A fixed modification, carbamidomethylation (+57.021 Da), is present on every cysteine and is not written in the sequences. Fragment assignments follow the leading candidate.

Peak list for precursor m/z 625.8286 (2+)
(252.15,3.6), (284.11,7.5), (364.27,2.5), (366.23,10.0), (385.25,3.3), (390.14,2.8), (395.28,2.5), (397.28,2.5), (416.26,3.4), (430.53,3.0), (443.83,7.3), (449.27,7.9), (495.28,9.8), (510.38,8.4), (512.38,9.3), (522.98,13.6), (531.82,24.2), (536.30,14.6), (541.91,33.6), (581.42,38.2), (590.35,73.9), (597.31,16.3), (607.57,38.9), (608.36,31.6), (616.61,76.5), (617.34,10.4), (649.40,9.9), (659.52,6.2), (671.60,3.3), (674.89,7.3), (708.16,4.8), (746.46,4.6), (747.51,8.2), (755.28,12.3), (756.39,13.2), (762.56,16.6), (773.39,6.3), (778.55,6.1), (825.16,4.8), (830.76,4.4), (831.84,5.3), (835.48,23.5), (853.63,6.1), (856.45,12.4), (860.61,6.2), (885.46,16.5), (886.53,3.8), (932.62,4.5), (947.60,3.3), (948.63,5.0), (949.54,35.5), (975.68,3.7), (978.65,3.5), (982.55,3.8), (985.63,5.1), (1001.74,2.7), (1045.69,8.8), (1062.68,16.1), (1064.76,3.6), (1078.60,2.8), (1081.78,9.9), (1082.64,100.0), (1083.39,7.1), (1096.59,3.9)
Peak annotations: y2-NH3 252.15; y3 366.23; b4 395.28; y4 495.28; y9++ 541.91; y10-H2O++ 581.42; y10++ 590.35; y5 608.36; precursor-H2O++ 616.61; y6 755.28; b7 756.39; y7 856.45; b8 885.46; b8 M+1 886.53; b9 982.55; y8 985.63; b10-H2O 1078.60; y9 1082.64; b10 1096.59
Match: APPETFIEPNK(+8)
Certainty: 99%
Other contenders: none found
Modified residues: a heavy SILAC label on K11
Formula: C51[13C]6H87N11[15N]2O18
Precursor mass error: -0.6 ppm
Intensity explained: 53%
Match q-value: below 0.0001
Residues whose order the peaks leave open: none

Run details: Source species: Staphylococcus aureus subsp. aureus str. Newman. Recorded for this sample: strain: Newman; material: cells; medium: chemically defined medium without methionine; treatment: methionine addition after methionine deprivation; dose: 10 mM methionine. The proteins underwent trypsin digestion. Fragment masses are of low resolution, good to about 0.5 m/z.